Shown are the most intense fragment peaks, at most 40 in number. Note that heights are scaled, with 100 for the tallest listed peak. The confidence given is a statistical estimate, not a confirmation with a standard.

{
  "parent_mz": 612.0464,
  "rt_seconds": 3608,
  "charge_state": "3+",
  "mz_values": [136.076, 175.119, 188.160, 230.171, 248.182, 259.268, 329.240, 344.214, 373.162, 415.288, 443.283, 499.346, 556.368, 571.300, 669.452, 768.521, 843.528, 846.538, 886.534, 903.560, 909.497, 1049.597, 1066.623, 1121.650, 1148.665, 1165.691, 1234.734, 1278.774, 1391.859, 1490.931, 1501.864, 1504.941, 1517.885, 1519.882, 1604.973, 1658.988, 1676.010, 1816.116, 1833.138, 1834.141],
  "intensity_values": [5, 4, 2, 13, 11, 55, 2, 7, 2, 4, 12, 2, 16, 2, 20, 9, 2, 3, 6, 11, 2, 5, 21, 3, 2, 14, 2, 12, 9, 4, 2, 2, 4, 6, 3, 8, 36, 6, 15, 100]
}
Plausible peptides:
1) [TMT6plex]-NVLLVYGGGSIK[TMT6plex]R (99%)
Elemental formula: C78[13C]8H146N20[15N]2O21 | Backbone bonds with an ion: 8 of 12
Annotation: 1834.141 -> precursor | 1066.623 -> y8 | 669.452 -> b4 | 556.368 -> b3 | 1165.691 -> y9 | 230.171 -> cleaved tag | 1278.774 -> y10 | 443.283 -> b2 | 903.560 -> y7 | 1391.859 -> y11 | 768.521 -> b5 | 344.214 -> b1 | 886.534 -> y7-NH3 | 1049.597 -> y8-NH3 | 136.076 -> imm(Y) | 175.119 -> y1 | 1490.931 -> y12 | 415.288 -> a2 | 846.538 -> y6 | 1148.665 -> y9-NH3

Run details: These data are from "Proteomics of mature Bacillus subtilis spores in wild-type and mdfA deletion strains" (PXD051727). Organism(s): Bacillus subtilis PY79. Sample details: strain: PY79; material: mature spores; extract: high pH reversed-phase peptide fraction; fraction: 8. Digestion: trypsin. What were the spectra measured on? Orbitrap Fusion.